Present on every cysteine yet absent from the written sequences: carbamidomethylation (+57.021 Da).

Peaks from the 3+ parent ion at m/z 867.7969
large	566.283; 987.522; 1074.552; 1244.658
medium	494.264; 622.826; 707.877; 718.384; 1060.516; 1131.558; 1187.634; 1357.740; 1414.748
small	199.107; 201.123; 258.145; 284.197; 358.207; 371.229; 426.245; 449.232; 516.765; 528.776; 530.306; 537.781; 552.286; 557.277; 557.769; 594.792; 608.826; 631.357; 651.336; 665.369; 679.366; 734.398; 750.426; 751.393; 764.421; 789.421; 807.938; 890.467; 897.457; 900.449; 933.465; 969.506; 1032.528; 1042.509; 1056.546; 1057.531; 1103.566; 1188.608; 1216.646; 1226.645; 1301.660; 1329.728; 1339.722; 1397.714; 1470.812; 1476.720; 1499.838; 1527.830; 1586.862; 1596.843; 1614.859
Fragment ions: 530.306 y4 | 631.357 y5 | 718.384 y6 | 789.421 y7 | 890.467 y8 | 987.522 y9 | 494.264 y9(2+) | 1074.552 y10 | 537.781 y10(2+) | 1187.634 y11 | 1470.812 y14 | 199.107 b2 | 426.245 b4 | 734.398 b7 | 897.457 b8 | 449.232 b8(2+) | 1060.516 b9 | 1131.558 b10 | 566.283 b10(2+) | 622.826 b11(2+) | 1357.740 b12 | 679.366 b12(2+) | 1414.748 b13 | 707.877 b13(2+) | 1527.830 b14 | 764.421 b14(2+) | 1614.859 b15 | 807.938 b15(2+) | 969.506 y9-H2O | 1056.546 y10-H2O | 1057.531 y10-NH3 | 528.776 y10-H2O(2+) | 1042.509 b9-H2O | 557.277 b10-H2O(2+) | 557.769 b10-NH3(2+) | 1226.645 b11-H2O | 1339.722 b12-H2O | 1397.714 b13-NH3 | 1596.843 b15-H2O | 1032.528 a9 | 1103.566 a10 | 1329.728 a12 | 1499.838 a14 | 1586.862 a15 | 201.123 LS internal | 258.145 GLS internal | 284.197 ILG internal | 371.229 LGLS internal
Ranked matches: {"PTARPPNYYAILGLSPTASTNQIR": "99%"}
Modifications: none
Precursor mass error: -0.9 ppm
Backbone bonds with an ion: 16 of 23
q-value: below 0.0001
Protein: J domain-containing protein (SMACR_05979, A0A8S8ZX91)
Order taken from the database: P1-T2, A3-R4, P5-N7, N21-R24

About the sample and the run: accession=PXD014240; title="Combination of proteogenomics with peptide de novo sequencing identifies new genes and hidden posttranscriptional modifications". Sample: Sordaria macrospora. Recorded for this sample: strain: R19027 (wild type); genotype: wild type; genome: PRJNA391581; material: mycelium; time: 7 days; medium: BMM liquid medium; method: trypsin digestion, pH 8. Digestion: trypsin.